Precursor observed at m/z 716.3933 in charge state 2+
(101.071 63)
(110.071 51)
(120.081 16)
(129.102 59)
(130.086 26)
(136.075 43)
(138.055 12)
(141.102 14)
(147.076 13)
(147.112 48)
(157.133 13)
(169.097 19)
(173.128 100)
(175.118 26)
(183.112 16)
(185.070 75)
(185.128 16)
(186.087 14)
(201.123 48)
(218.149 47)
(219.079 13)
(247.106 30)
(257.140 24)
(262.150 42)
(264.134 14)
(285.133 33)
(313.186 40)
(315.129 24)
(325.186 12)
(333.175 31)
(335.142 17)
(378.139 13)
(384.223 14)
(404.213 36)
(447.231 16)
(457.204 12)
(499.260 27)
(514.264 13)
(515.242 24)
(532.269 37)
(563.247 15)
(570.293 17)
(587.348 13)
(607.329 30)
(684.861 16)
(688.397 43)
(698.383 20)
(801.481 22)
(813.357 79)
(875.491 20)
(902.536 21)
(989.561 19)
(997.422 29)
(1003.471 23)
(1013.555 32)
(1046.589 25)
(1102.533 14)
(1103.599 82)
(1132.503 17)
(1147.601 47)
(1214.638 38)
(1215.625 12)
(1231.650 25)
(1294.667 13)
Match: TVQGGSTLTQQLAK (confidence 0.99)
Elemental formula: C60H106N18O22
Cleavages seen: 10 of 13
Source protein: Penicillin-binding protein 1B (mrcB, Q9KUC0)
Location: 228-241
Organism: Vibrio cholerae
Order not shown by the fragments: T1-V2, Q10-L12
Fragment annotation:
  101.071 immonium Q
  129.102 y1-H2O
  130.086 y1-NH3
  147.112 y1
  173.128 a2
  183.112 b2-H2O
  201.123 b2
  218.149 y2
  313.186 internal QLA
  587.348 y5
  607.329 y12-H2O^2+
  688.397 y6
  801.481 y7
  902.536 y8
  989.561 y9
  1046.589 y10
  1103.599 y11
  1214.638 b12
  1231.650 y12

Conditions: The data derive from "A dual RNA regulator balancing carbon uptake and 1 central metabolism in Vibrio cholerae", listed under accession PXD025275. Species of origin: Vibrio cholerae O1 biovar El Tor str. N16961. Sample details: material: cell lysate immunoprecipitate; genotype: wild type with SPA-tagged vcdP over-expression plasmid; treatment: anti-FLAG pull-down; medium: LB; time: mid-log phase. Enzyme used for proteolysis: trypsin. Peptides were fragmented with HCD and the spectra were recorded on Q Exactive Plus.